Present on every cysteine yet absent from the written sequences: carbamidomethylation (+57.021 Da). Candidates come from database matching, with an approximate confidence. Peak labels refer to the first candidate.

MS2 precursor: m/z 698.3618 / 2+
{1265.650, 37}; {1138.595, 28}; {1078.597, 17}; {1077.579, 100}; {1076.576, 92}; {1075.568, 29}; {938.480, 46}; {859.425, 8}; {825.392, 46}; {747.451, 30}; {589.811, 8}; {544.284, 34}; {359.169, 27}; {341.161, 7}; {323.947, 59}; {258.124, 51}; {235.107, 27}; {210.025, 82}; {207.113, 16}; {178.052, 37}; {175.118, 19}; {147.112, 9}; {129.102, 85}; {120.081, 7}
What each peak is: y_1 +K = 147.112; y_4 +PYH = 544.284; y_7 +SGH = 825.392; y_8 +L = 938.480; y_10 +TV = 1138.595; b_2 +AW = 258.124; b_3 +T = 359.169; y_1-H2O = 129.102; b_3-H2O = 341.161
Candidate: AWTVLSGHPYHK (confident, 99%)
PTMs: none
Calculated monoisotopic mass: 1394.7095 Da
Matched intensity: 37%
Protein match: Ribosomal RNA large subunit methyltransferase H (rlmH, Q88DL7)
Organism: Pseudomonas putida
Precursor neutral mass: 1394.709 Da
Residues whose order the peaks leave open: A1-W2, S6-H8, P9-H11

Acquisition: Material from Pseudomonas putida KT2440 was analysed. Sample conditions: strain: PaW85 (KT2440 isogenic); material: whole cells; genotype: truA deletion; medium: M9 glucose + casamino acids; time: mid-log phase. The protease used was trypsin. For these measurements the instrument was LTQ Orbitrap XL.